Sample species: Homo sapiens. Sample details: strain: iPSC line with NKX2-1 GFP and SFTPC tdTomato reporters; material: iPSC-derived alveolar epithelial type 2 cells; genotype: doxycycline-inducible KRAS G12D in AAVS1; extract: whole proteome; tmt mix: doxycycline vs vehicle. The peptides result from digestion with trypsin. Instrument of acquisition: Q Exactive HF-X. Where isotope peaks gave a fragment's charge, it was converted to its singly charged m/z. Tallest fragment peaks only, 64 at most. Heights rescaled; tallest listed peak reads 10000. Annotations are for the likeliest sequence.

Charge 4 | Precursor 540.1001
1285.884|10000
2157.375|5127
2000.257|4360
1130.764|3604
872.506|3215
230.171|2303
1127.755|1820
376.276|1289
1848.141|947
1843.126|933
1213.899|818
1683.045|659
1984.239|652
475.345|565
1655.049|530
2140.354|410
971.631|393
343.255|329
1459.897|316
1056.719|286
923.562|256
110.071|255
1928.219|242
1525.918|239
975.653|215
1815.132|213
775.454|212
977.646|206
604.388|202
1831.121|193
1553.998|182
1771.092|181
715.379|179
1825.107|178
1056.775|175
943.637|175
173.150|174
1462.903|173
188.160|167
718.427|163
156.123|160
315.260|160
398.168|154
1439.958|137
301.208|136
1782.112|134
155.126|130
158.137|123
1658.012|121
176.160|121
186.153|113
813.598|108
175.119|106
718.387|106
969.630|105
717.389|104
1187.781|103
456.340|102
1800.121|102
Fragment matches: y1 = 376.276, y2 = 475.345, y3 = 604.388, y4 = 718.427, y5 = 775.454, y6 = 872.506, y10 = 1815.132, b1 = 343.255, b2 = 456.340, b3 = 813.598, b5 = 1285.884, b7 = 1439.958, b8 = 1553.998, b9 = 1683.045, b10 = 1782.112, a1 = 315.260, a9 = 1655.049, p = 2157.375, internal PGNE = 398.168, internal LK[TMT6plex]K[TMT6plex]D = 943.637, cleaved tag = 230.171
Proposed sequence: [TMT6plex]-LLK[TMT6plex]K[TMT6plex]DPGNEVK[TMT6plex] (high)
PTMs: a TMT 6/10/11-plex tag on the N-terminus, a TMT 6/10/11-plex tag on K3, a TMT 6/10/11-plex tag on K4 and a TMT 6/10/11-plex tag on K11 | Formula: C87[13C]16H177N19[15N]4O25 | Calculated monoisotopic mass: 2156.3704 Da | Precursor mass error: +0.4 ppm | Share of listed intensity explained: 58% | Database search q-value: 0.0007 | Protein: Enoyl-CoA delta isomerase 2 (ECI2, O75521) | Residues: 52-62 | Species: Homo sapiens | Precursor neutral mass: 2156.371 Da | Residues whose order the peaks leave open: K4-D5